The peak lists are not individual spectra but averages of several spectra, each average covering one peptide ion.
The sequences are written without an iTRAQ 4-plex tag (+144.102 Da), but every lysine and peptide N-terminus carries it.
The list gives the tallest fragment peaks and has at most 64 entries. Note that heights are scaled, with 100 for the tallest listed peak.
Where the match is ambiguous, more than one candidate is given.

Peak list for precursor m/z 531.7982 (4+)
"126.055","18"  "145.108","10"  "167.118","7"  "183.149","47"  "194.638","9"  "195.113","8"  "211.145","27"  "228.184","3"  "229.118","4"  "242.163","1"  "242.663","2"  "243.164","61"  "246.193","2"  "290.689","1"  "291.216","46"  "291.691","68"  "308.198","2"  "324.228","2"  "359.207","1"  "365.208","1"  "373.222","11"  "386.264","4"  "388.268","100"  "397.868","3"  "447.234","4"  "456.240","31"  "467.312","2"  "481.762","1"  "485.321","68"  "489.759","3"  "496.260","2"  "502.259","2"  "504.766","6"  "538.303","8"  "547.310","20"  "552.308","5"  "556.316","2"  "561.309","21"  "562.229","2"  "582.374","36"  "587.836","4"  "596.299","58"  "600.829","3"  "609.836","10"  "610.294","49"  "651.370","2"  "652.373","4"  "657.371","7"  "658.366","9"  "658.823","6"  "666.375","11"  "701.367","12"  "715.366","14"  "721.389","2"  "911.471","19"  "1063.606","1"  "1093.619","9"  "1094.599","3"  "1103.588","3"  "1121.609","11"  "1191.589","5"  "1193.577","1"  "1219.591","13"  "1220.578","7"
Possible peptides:
- LDERPSS[Phospho]PIPLLPPPK [moderate, 70%]
- LDERPS[Phospho]SPIPLLPPPK [very low, 25%]
The peaks do not settle the modification site.
Source protein: Histone-lysine N-methyltransferase SETD1A (Setd1a, E9PYH6) | Position in protein: 1154-1169
Annotation for the first candidate: 145.108 cleaved tag; 167.118 internal PP-CO; 183.149 internal PI-CO; 194.638 y2 2+; 195.113 internal PP; 211.145 internal PI; 243.164 y3 2+; 291.216 y1; 291.691 y4 2+; 308.198 internal PIP; 324.228 internal IPL; 373.222 b2; 388.268 y2; 456.240 b7-H3PO4 2+; 467.312 y3-H2O; 485.321 y3; 502.259 b3; 504.766 b8-H3PO4 2+; 561.309 b9-H3PO4 2+; 562.229 internal PSS[Phospho]PI; 582.374 y4; 609.836 b10-H3PO4 2+; 610.294 b9 2+; 658.366 b4; 658.823 b10 2+; 666.375 b11-H3PO4 2+; 715.366 b11 2+; 911.471 b7-H3PO4; 1121.609 b9-H3PO4; 1191.589 a9; 1219.591 b9; 1220.578 b9 iso1

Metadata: organism=Mus musculus. Ion dissociation was performed by HCD.